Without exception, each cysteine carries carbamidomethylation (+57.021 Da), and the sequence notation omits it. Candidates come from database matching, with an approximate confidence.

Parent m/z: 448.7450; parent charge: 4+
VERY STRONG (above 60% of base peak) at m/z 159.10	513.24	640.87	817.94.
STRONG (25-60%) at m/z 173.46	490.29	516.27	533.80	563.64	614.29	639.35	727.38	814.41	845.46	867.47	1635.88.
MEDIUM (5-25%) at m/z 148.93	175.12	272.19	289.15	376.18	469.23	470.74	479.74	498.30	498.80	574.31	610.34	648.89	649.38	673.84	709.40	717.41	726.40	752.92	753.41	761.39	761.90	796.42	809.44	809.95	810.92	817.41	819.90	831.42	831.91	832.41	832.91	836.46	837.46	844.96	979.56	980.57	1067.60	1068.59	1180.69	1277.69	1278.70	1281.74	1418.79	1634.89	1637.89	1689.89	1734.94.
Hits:
1) SSPSHTISRPIPM[+15.9949]PIR | 99%
Modified residues: oxidation on M13; Elemental formula: C77H130N24O23S; Mass error: +2.6 ppm; Bond coverage: 10 of 15; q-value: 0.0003; Protein's organism: Mus musculus
Explained peaks: 159.10 is z1, 175.12 is y1, 272.19 is z2, 289.15 is c3, 376.18 is c4, 490.29 is z8 2+, 513.24 is c5, 516.27 is z4, 533.80 is z9 2+, 563.64 is z15 3+, 614.29 is c6, 639.35 is c12 2+, 640.87 is z11 2+, 709.40 is z12 2+, 727.38 is c7, 752.92 is z13 2+, 814.41 is c8, 817.94 is c15 2+, 844.96 is z15 2+, 980.57 is z8+H, 1067.60 is z9+H, 1180.69 is z10+H, 1277.69 is c12, 1281.74 is z11+H

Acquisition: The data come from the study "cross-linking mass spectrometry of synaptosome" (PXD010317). The sample material stems from Mus musculus. Experimental condition: run type: fraction series; strain: C57BL/6; material: cerebellum; extract: synaptosome fraction; treatment: DSSO cross-linking; fraction: SCX fraction 19. Digestion was done with trypsin. Run on LTQ Orbitrap Elite, fragmented with ETD.